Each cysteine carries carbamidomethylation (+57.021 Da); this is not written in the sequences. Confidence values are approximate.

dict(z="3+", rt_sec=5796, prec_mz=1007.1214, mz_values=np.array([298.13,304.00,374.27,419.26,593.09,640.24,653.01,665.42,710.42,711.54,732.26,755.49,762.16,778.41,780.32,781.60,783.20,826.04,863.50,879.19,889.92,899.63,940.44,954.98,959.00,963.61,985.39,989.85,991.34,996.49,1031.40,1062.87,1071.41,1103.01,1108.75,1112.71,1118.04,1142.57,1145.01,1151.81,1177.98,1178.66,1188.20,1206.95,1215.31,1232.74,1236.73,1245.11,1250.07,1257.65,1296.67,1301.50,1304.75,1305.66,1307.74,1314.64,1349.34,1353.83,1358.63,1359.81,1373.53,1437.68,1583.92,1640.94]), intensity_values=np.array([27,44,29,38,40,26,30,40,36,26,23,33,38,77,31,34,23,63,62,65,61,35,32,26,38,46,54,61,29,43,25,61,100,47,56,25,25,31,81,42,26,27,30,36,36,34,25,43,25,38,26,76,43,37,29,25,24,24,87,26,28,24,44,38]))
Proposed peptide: [-17.0265]-QGTFDEAFTNYITEDPVTNDIFVDER - high
Modifications: cyclisation to pyroglutamate on the N-terminus
Calculated mass: 3018.3407 Da
Explained intensity: 34%
Backbone bonds with an ion: 10 of 25
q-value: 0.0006
Source protein: Uncharacterized protein (Tb06.26G9.580, Q587C2)
Location: 175-200
Taxon: Trypanosoma brucei
Precursor neutral mass: 3018.342 Da
Peak annotations: {"304.00": "y2", "419.26": "y3", "665.42": "y5", "778.41": "y6", "1108.75": "y9", "1304.75": "y11", "653.01": "y11²⁺", "963.61": "y16²⁺", "1071.41": "y18²⁺", "1145.01": "y19²⁺", "732.26": "b7", "1257.65": "b11", "1177.98": "b21²⁺", "1301.50": "b23²⁺", "1358.63": "b24²⁺", "1112.71": "b20-H2O²⁺", "1305.66": "y11 13C"}

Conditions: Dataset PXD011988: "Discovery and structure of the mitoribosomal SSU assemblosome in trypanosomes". Origin (species): Trypanosoma brucei brucei TREU927. Sample conditions: strain: TREU927; material: affinity-purified mitoribosomal small subunit assembly intermediate. The protease here was trypsin. Spectra from LTQ Orbitrap Elite. Fragment masses are of low resolution, good to about 0.5 m/z.